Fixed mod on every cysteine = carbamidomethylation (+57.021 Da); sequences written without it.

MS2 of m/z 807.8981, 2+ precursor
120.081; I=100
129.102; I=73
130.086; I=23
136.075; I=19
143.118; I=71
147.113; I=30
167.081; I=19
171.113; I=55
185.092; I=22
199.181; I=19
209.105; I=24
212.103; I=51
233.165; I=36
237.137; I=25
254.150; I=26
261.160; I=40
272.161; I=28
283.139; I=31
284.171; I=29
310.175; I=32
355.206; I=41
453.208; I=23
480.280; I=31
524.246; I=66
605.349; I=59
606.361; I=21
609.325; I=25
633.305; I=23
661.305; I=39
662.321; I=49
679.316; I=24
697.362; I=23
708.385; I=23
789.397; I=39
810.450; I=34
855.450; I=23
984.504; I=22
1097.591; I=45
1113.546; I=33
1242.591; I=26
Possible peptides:
1. GLTTEEEFVEGIYK, 0.99
Mods: none
Calculated mass: 1613.7825 Da
Precursor mass error: -0.5 ppm
Cleavages seen: 10 of 13
Protein's organism: Homo sapiens
Precursor neutral mass: 1613.782 Da
Order not shown by the fragments: G1-L2, E7-F8, G11-I12
Interpreted peaks: 120.081 F immonium, 129.102 y1-H2O, 130.086 y1-NH3, 136.075 Y immonium, 143.118 a2, 147.113 y1, 171.113 b2, 254.150 b3-H2O, 272.161 b3, 310.175 y2, 480.280 y4, 609.325 y5, 708.385 y6, 984.504 y8, 1113.546 y9, 1242.591 y10

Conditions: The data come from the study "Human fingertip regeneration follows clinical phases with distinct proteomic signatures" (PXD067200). Taxon: Homo sapiens. Recorded for this sample: material: wound fluid; clinical group: fingertip amputation wound; treatment: silicone finger cap. The protease used was trypsin. Source instrument: Q Exactive HF.